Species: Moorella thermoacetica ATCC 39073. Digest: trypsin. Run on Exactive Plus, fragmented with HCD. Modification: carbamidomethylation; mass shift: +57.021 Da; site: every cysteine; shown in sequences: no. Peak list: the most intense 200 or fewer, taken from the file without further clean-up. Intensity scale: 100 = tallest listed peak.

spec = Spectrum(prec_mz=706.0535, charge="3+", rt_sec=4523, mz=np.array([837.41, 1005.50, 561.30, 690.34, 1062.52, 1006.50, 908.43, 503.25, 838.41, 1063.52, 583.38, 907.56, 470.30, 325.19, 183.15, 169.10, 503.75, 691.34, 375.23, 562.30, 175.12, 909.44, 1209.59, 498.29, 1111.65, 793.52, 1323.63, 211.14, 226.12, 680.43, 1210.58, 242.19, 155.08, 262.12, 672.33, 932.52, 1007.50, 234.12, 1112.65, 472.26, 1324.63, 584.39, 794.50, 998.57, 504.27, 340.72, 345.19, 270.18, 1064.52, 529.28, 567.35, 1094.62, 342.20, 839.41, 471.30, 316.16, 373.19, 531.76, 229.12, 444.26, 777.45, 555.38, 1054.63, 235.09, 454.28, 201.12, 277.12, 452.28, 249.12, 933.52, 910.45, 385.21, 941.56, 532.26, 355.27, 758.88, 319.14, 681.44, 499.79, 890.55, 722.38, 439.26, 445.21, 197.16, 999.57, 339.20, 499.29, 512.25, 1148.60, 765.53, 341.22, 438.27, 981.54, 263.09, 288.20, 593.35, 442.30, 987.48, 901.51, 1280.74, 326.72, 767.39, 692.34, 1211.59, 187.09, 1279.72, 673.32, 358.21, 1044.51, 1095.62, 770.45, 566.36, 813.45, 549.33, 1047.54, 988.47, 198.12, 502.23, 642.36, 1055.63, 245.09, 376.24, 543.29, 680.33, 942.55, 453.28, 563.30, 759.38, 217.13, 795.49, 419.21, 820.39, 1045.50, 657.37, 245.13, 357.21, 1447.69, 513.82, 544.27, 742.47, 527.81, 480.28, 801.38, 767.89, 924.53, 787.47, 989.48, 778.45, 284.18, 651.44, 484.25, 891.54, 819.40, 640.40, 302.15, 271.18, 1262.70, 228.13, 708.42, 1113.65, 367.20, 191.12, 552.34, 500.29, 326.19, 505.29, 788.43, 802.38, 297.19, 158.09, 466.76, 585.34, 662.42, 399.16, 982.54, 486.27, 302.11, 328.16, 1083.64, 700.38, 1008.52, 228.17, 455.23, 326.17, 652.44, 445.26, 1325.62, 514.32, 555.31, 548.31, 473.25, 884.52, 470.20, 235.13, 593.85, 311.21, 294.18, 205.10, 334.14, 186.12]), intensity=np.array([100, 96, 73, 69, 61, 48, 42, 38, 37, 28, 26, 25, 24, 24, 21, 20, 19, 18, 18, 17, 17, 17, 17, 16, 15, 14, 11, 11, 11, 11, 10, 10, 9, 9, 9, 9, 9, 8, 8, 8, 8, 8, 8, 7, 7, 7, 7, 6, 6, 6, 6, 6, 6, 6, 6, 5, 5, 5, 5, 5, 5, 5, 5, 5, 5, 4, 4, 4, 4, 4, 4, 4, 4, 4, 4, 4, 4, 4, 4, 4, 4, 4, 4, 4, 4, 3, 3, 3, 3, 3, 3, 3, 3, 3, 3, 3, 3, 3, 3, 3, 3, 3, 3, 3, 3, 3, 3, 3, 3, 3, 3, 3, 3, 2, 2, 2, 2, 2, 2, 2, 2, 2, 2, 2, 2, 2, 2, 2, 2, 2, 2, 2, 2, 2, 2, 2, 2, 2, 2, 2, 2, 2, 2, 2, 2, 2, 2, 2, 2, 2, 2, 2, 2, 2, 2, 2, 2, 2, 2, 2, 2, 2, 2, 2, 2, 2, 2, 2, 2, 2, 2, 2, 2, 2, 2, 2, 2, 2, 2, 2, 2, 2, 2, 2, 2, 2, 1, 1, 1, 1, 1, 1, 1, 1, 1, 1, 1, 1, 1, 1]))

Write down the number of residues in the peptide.
Its length is 19 residues.

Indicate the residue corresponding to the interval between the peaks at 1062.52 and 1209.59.
Subtraction gives 147.07, which matches the residue mass of phenylalanine (F) (147.07).

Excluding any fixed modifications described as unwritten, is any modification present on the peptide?
The answer is no.

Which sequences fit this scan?
IKLDLPINFGPAFEGESIR [99%]

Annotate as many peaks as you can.
y1 = 175.12; y2 = 288.20; y3 = 375.23; y5 = 561.30; y6 = 690.34; y7 = 837.41; y7(2+) = 419.21; y9 = 1005.50; y9(2+) = 503.25; y10 = 1062.52; y10(2+) = 531.76; y11 = 1209.59; y12 = 1323.63; y14(2+) = 767.39; b2 = 242.19; b3 = 355.27; b4 = 470.30; b5 = 583.38; b6 = 680.43; b6(2+) = 340.72; b7 = 793.52; b8 = 907.56; b8(2+) = 454.28; b9 = 1054.63; b9(2+) = 527.81; b10 = 1111.65; y1-NH3 = 158.09; y2-NH3 = 271.18; y3-NH3 = 358.21; y4-H2O = 486.27; y5-H2O = 543.29; y5-NH3 = 544.27; y6-H2O = 672.33; y7-H2O = 819.40; y7-NH3 = 820.39; y10-H2O = 1044.51; y10-NH3 = 1045.50; y14-NH3(2+) = 758.88; b5-NH3 = 566.36; b6-H2O = 662.42; b10-NH3 = 1094.62; b12-NH3 = 1262.70; a4 = 442.30; a5 = 555.38; a6 = 652.44; a7 = 765.53; int. GP = 155.08; int. PA = 169.10; int. LP-CO = 183.15; int. SI = 201.12; int. FG = 205.10; int. LP = 211.14; int. GPA = 226.12; int. IN = 228.13; int. LD = 229.12; int. NF-CO = 234.12; int. FE-CO = 249.12; int. NF = 262.12; int. FE = 277.12; int. FGP = 302.15; int. PAF = 316.16; int. NFG = 319.14; int. PIN = 325.19; int. DLP = 326.17; int. FEG = 334.14; int. LDL = 342.20; int. KLD = 357.21; int. FGPA = 373.19; int. LPIN = 438.27; int. LDLP = 439.26; int. PAFE = 445.21; int. PINF = 472.26; int. PAFEG = 502.23; int. PINFG = 529.28; int. NF-CO+i = 235.13; int. PIN+i = 326.19; b6(2+)+i = 341.22; y3+i = 376.24; b4+i = 471.30; y9(2+)+i = 503.75; y10(2+)+i = 532.26; y5+i = 562.30; y5+2i = 563.30; b5+i = 584.39; y6+i = 691.34; y6+2i = 692.34; y14-NH3(2+)+i = 759.38; y14(2+)+i = 767.89; y7+i = 838.41; y7+2i = 839.41; y9+i = 1006.50; y9+2i = 1007.50; b9+i = 1055.63; y10+i = 1063.52; y10+2i = 1064.52; b10-NH3+i = 1095.62; b10+i = 1112.65; b10+2i = 1113.65; y11+i = 1210.58; y11+2i = 1211.59; y12+i = 1324.63; y12+2i = 1325.62

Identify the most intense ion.
Peak m/z 837.41 -> y7: the last 7 residues (FEGESIR), charge 1+.

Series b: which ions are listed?
b2, b3, b4, b5, b6, b7, b8, b9 and b10.

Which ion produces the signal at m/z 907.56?
mz=907.56; ion=b8; description=the first 8 residues (IKLDLPIN), charge 1+

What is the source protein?
Carbon monoxide dehydrogenase/acetyl-CoA synthase subunit alpha (P27988), residues 316 to 334 (not unique: other genes encoding it, 1).